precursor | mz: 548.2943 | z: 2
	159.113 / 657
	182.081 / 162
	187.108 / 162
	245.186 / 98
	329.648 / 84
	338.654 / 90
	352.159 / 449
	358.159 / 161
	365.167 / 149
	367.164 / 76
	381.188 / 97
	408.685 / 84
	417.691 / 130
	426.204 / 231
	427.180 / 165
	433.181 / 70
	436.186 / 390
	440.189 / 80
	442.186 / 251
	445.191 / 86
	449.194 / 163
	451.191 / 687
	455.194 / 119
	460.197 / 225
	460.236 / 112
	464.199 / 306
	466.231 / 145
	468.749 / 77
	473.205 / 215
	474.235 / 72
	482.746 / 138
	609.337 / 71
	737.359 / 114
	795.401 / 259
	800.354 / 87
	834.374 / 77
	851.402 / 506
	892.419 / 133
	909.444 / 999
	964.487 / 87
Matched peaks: {"245.186": "y2 +LL", "381.188": "b3 +KHD", "737.359": "b7", "851.402": "b8 +N", "426.204": "b8++", "964.487": "b9 +L", "482.746": "b9++", "460.236": "b4-H2O", "834.374": "b8-NH3", "417.691": "b8-NH3++", "474.235": "b9-NH3++", "451.191": "internal HDPT"}
Putative peptide: KHDPTSANLL
Confidence in the match: 0.80
Other possibilities: KNHLDENIL, 0.05
The fragments do not clearly separate these candidates.

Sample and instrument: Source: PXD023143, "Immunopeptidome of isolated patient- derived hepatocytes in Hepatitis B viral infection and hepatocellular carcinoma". Derived from Homo sapiens. Sample conditions: extract: HLA-I bound peptides (immunoprecipitation). Proteolytic digestion was not part of the sample preparation. MS instrument: Orbitrap Fusion Lumos | fragmentation: HCD.